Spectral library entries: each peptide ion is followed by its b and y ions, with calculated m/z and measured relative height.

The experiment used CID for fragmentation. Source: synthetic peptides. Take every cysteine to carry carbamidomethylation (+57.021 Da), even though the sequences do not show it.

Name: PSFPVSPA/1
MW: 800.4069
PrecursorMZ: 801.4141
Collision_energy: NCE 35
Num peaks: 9
274.140 122 y(3)
332.160 33 b(3)
429.213 44 b(4)
470.261 799 y(5)
528.282 211 b(5)
615.314 999 b(6)
617.329 355 y(6)
704.361 22 y(7)
712.366 111 b(7)

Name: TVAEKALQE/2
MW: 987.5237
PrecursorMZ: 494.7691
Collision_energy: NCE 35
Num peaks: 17
148.060 30 y(1)
201.123 230 b(2)
272.160 30 b(3)
276.119 50 y(2)
389.203 20 y(3)
394.711 40 y(7) 2+
401.203 40 b(4)
421.243 70 b(8) 2+
444.245 10 y(8) 2+
460.240 40 y(4)
529.298 30 b(5)
588.335 100 y(5)
600.335 30 b(6)
713.419 120 b(7)
717.378 80 y(6)
788.415 999 y(7)
841.478 170 b(8)

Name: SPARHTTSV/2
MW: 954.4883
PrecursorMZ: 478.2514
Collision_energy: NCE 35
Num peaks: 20
185.092 76 b(2)
205.118 318 y(2)
256.129 45 b(3)
275.148 15 b(5) 2+
306.166 151 y(3)
325.672 151 b(6) 2+
350.690 45 y(6) 2+
376.196 893 b(7) 2+
386.209 121 y(7) 2+
407.214 76 y(4)
412.230 212 b(4)
419.712 999 b(8) 2+
434.735 787 y(8) 2+
544.273 136 y(5)
549.289 333 b(5)
650.337 348 b(6)
700.374 136 y(6)
751.385 303 b(7)
771.411 197 y(7)
838.417 45 b(8)

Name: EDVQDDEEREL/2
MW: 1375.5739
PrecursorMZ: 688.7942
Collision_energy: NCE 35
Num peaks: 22
245.077 130 b(2)
261.145 40 y(2)
344.145 120 b(3)
417.246 480 y(3)
453.196 20 y(7) 2+
472.204 110 b(4)
517.225 250 y(8) 2+
546.288 370 y(4)
558.726 220 b(9) 2+
566.759 410 y(9) 2+
587.231 110 b(5)
623.247 999 b(10) 2+
624.273 170 y(10) 2+
675.331 250 y(5)
702.258 40 b(6)
790.358 370 y(6)
831.300 70 b(7)
905.385 779 y(7)
960.343 80 b(8)
1033.443 300 y(8)
1116.444 140 b(9)
1132.512 70 y(9)

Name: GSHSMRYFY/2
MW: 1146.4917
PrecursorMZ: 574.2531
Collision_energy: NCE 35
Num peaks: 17
182.081 60 y(1)
282.120 80 b(3)
329.150 70 y(2)
369.152 60 b(4)
410.182 90 b(7) 2+
483.716 949 b(8) 2+
492.213 70 y(3)
500.192 30 b(5)
502.226 999 y(7) 2+
545.742 50 y(8) 2+
648.314 90 y(4)
656.293 50 b(6)
779.354 130 y(5)
819.357 90 b(7)
866.387 460 y(6)
966.425 110 b(8)
1003.445 10 y(7)

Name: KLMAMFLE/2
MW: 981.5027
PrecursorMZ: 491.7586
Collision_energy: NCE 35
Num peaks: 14
148.060 200 y(1)
242.186 40 b(2)
261.145 370 y(2)
361.690 30 b(6) 2+
373.227 190 b(3)
408.213 669 y(3)
418.232 170 b(7) 2+
444.264 160 b(4)
539.253 160 y(4)
575.304 769 b(5)
610.291 190 y(5)
722.373 490 b(6)
741.331 80 y(6)
835.457 999 b(7)

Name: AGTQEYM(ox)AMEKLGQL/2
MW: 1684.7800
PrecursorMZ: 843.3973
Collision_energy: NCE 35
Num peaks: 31
260.160 30 y(2)
317.182 60 y(3)
358.172 20 b(4)
409.726 30 y(7) 2+
430.266 80 y(4)
445.244 90 y(8) 2+
487.215 30 b(5)
558.361 420 y(5)
628.768 100 b(11) 2+
650.278 80 b(6)
664.815 10 y(11) 2+
685.310 190 b(12) 2+
687.404 360 y(6)
713.821 170 b(13) 2+
728.844 110 y(12) 2+
777.850 999 b(14) 2+
779.368 290 y(13) 2+
797.313 200 b(7)
807.879 130 y(14) 2+
818.444 240 y(7)
868.351 90 b(8)
889.481 210 y(8)
999.391 180 b(9)
1036.517 170 y(9)
1128.434 390 b(10)
1199.580 230 y(10)
1256.529 280 b(11)
1328.622 90 y(11)
1369.613 500 b(12)
1426.634 250 b(13)
1456.681 30 y(12)

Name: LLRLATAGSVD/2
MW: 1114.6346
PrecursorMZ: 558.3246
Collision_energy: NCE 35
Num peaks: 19
227.175 98 b(2)
233.113 137 y(2)
320.145 59 y(3)
370.245 59 b(7) 2+
377.167 235 y(4)
383.277 39 b(3)
398.756 39 b(8) 2+
442.272 176 b(9) 2+
445.241 59 y(9) 2+
448.204 353 y(5)
491.806 999 b(10) 2+
496.361 59 b(4)
501.783 78 y(10) 2+
549.251 313 y(6)
668.445 588 b(6)
739.482 607 b(7)
796.504 196 b(8)
883.536 450 b(9)
982.604 39 b(10)

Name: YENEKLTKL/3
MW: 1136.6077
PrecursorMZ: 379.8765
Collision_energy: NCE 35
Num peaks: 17
132.102 30 y(1)
237.668 50 y(4) 2+
260.197 30 y(2)
293.113 160 b(2)
301.715 50 y(5) 2+
332.650 10 b(5) 2+
361.245 130 y(3)
366.237 30 y(6) 2+
407.156 20 b(3)
423.258 889 y(7) 2+
474.329 150 y(4)
487.779 999 y(8) 2+
503.764 40 b(8) 2+
536.199 30 b(4)
602.424 20 y(5)
664.294 20 b(5)
878.425 10 b(7)

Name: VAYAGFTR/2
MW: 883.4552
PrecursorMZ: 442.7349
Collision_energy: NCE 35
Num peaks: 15
171.113 240 b(2)
175.119 10 y(1)
276.167 40 y(2)
334.176 200 b(3)
357.682 450 y(6) 2+
393.201 30 y(7) 2+
405.213 320 b(4)
423.235 80 y(3)
462.235 50 b(5)
480.257 549 y(4)
551.294 320 y(5)
609.303 30 b(6)
710.351 10 b(7)
714.357 999 y(6)
785.394 80 y(7)

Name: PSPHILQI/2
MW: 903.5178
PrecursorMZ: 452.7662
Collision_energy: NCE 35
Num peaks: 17
132.102 20 y(1)
185.092 50 b(2)
260.160 120 y(2)
266.648 20 b(5) 2+
282.145 20 b(3)
323.190 60 b(6) 2+
360.724 10 y(6) 2+
373.245 320 y(3)
387.219 999 b(7) 2+
419.204 150 b(4)
486.329 50 y(4)
532.288 300 b(5)
623.388 20 y(5)
645.372 290 b(6)
720.440 100 y(6)
773.430 120 b(7)
807.472 20 y(7)